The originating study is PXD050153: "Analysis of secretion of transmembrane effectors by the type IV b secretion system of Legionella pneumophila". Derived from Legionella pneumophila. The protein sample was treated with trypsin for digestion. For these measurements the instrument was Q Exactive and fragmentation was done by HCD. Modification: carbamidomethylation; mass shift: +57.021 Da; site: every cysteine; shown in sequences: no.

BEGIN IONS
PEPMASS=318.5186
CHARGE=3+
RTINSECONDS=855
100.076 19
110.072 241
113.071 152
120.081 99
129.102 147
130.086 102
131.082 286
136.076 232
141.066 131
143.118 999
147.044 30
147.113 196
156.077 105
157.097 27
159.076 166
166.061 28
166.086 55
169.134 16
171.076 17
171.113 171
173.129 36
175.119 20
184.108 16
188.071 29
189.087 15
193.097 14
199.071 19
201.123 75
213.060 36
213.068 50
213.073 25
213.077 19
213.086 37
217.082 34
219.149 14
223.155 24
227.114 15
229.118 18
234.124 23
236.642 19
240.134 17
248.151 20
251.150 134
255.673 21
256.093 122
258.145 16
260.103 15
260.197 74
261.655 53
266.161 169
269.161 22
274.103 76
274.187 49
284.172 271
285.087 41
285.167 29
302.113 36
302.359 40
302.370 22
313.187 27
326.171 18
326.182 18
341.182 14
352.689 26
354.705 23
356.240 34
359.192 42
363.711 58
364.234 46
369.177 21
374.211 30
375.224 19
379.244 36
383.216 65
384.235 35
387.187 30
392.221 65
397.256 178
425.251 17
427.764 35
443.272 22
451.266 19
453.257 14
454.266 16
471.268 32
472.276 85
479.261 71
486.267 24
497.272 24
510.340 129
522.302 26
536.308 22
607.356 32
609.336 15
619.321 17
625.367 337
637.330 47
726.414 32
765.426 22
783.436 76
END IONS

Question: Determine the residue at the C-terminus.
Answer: Lysine (K).

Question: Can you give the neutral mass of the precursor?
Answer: Mass (neutral) 952.534 Da, computed as (m/z − 1.00728) × 3.

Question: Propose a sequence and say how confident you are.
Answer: {"AVGTDIIHK": "99%"}

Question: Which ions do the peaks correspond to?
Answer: 110.072 = immonium H; 129.102 = y_1-H2O; 130.086 = y_1-NH3; 131.082 = int. GT-CO; 141.066 = int. GT-H2O; 143.118 = a_2; 147.113 = y_1; 157.097 = int. VG; 159.076 = int. GT; 171.113 = b_2; 189.087 = int. TD-CO; 199.071 = int. TD-H2O; 201.123 = int. DI-CO; 217.082 = int. TD; 223.155 = int. IH-CO; 229.118 = int. DI; 240.134 = int. VGT-H2O; 251.150 = int. IH; 255.673 = y_4^2; 256.093 = int. GTD-H2O; 258.145 = int. VGT; 266.161 = y_2-H2O; 274.103 = int. GTD; 284.172 = y_2; 313.187 = y_5^2; 354.705 = y_6-H2O^2; 363.711 = y_6^2; 364.234 = int. IIH; 379.244 = y_3-H2O; 383.216 = y_7-H2O^2; 387.187 = int. GTDI; 392.221 = y_7^2; 397.256 = y_3; 479.261 = int. DIIH; 510.340 = y_4; 607.356 = y_5-H2O; 625.367 = y_5; 726.414 = y_6; 765.426 = y_7-H2O; 783.436 = y_7

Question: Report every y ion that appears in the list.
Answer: y1, y2, y3, y4, y5, y6 and y7.

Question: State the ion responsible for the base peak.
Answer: You are looking at a_2 at m/z 143.118, which corresponds to the first 2 residues (AV), charge 1+, minus CO.

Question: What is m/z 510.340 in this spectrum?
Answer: It is y_4 at m/z 510.340: the last 4 residues (IIHK), charge 1+.